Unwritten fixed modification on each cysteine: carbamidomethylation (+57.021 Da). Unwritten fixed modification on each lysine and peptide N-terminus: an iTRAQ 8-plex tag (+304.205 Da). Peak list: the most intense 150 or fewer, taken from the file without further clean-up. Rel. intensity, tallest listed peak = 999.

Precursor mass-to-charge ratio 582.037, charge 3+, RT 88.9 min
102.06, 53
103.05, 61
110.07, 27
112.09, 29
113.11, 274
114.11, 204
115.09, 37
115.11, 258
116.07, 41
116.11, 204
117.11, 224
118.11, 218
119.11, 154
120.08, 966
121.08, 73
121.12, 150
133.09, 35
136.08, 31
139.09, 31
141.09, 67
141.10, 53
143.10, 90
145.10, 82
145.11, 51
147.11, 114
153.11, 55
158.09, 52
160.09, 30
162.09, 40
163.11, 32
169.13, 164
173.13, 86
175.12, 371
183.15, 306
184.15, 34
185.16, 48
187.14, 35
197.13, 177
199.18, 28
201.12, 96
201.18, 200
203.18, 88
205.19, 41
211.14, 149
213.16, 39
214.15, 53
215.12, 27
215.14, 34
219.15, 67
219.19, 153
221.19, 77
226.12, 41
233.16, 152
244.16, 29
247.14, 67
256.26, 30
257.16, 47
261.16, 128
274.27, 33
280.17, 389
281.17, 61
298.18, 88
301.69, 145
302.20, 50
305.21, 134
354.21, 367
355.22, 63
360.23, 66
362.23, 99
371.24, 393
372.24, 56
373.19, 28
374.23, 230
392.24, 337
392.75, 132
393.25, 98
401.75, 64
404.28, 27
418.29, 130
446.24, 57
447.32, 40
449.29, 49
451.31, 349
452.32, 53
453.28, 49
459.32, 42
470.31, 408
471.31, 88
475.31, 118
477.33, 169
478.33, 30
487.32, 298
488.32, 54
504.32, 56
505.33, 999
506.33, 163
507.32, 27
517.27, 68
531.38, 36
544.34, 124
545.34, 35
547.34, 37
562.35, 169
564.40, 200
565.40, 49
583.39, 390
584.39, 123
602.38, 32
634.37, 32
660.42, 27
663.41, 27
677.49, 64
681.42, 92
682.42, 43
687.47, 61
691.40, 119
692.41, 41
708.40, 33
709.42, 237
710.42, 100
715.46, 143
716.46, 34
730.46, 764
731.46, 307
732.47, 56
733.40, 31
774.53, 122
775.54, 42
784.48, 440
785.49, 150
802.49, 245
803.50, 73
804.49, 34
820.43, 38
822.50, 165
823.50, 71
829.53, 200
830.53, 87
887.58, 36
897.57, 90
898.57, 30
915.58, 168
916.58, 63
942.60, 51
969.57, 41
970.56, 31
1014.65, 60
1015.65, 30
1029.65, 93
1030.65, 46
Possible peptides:
#1 SLPISLVFLVPVR [0.99]
Modified residues: only the fixed ones
Monoisotopic mass: 1743.0965 Da
Share of listed intensity explained: 61%
Bonds covered: 10 of 12
From protein: Integrin alpha-M (ITGAM, P11215)
Position in protein: 964-976
Organism: Homo sapiens
Order not shown by the fragments: F8-L9, P11-V12
Fragment assignments: imm. R-NH3 = 112.09, reporter ion = 113.11, reporter ion = 114.11, reporter ion = 115.11, reporter ion = 116.11, reporter ion = 117.11, reporter ion = 118.11, reporter ion = 119.11, reporter ion = 121.12, y1-NH3+ = 158.09, internal VP-CO = 169.13, internal IS-CO = 173.13, y1+ = 175.12, internal LP-CO = 183.15, internal LP-CO iso1 = 184.15, internal LV-CO = 185.16, internal VP = 197.13, internal IS = 201.12, internal LP = 211.14, internal LV = 213.16, internal VF-CO = 219.15, internal FL-CO = 233.16, internal VF = 247.14, y2-NH3+ = 257.16, internal FL = 261.16, internal PIS-H2O = 280.17, internal PIS-H2O iso1 = 281.17, internal PIS = 298.18, tag ion = 305.21, y3-NH3+ = 354.21, y3-NH3+ iso1 = 355.22, internal LVF = 360.23, y3+ = 371.24, y3+ iso1 = 372.24, b1+ = 392.24, b1+ iso1 = 393.25, y4-NH3+ = 453.28, y4+ = 470.31, y4+ iso1 = 471.31, a2+ = 477.33, a2+ iso1 = 478.33, b2-H2O+ = 487.32, b2-H2O+ iso1 = 488.32, b2+ = 505.33, b2+ iso1 = 506.33, b3+ = 602.38, a4+ = 687.47, b4+ = 715.46, b4+ iso1 = 716.46, y6+ = 730.46, y6+ iso1 = 731.46, y6+ iso2 = 732.47, b5-H2O+ = 784.48, b5-H2O+ iso1 = 785.49, b5+ = 802.49, b5+ iso1 = 803.50, y7+ = 829.53, y7+ iso1 = 830.53, a6+ = 887.58, b6-H2O+ = 897.57, b6-H2O+ iso1 = 898.57, b6+ = 915.58, b6+ iso1 = 916.58, y8+ = 942.60, b7+ = 1014.65, b7+ iso1 = 1015.65, y9+ = 1029.65, y9+ iso1 = 1030.65

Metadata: The biological material was derived from Homo sapiens. Experimental condition: material: uterosacral ligament connective tissue. The protease here was trypsin. Instrument: Q Exactive.